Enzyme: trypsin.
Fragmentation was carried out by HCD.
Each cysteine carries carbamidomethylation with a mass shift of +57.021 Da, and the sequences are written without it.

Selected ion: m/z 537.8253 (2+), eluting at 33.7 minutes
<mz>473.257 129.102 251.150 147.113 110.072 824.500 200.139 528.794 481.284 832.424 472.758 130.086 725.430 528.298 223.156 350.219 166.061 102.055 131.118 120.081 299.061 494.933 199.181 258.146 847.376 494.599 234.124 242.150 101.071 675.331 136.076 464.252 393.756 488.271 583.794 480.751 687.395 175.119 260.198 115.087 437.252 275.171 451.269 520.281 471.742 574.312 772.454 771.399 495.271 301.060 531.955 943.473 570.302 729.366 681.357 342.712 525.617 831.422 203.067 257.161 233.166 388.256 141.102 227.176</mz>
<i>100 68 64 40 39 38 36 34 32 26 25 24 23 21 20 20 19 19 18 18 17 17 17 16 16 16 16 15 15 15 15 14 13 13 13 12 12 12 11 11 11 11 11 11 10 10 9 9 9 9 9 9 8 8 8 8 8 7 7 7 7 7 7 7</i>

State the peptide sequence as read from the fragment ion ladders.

Converting the precursor at m/z 537.8253 (2+) to neutral mass gives 1073.636 Da.

y series, reading in from the C-terminus, initial value water plus a proton (19.018):
y1 147.113: +128.095 = K
y2 275.171: +128.058 = Q
y3 388.256: +113.085 = L/I
y? 725.430: +337.174 = a gap (residues unknown)
y? 824.500: +99.070 = V
From the final y ion to the full peptide (MH+): 250.14 = a gap that could be H + L/I

b series, N-terminal end first, starting from the mass of a proton (1.007):
b2 251.150: +250.143 = a gap that could be H + L/I
b3 350.219: +99.069 = V
b4 437.252: +87.033 = S
b5 574.312: +137.060 = H
b6 687.395: +113.083 = L/I
Last b -> MH+ - H2O (whole peptide): 369.24 = a gap (residues unknown)

Putting the steps together: {250.143}VSHLLQK. This is not a full sequence. L is written for L/I.

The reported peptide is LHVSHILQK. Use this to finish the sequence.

250.143 = LH (calculated 250.143)
Total: 1073.635 Da calculated, 1073.636 Da from the precursor.

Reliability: firm, 99%
Peak identities: 101.071 [imm. Q] | 110.072 [imm. H] | 129.102 [y1-H2O] | 130.086 [y1-NH3] | 147.113 [y1] | 223.156 [a2] | 251.150 [b2] | 257.161 [y2-H2O] | 258.146 [y2-NH3] | 275.171 [y2] | 350.219 [b3] | 388.256 [y3] | 437.252 [b4] | 451.269 [int(SHIL)] | 481.284 [y8^2] | 574.312 [b5] | 687.395 [b6] | 725.430 [y6] | 824.500 [y7]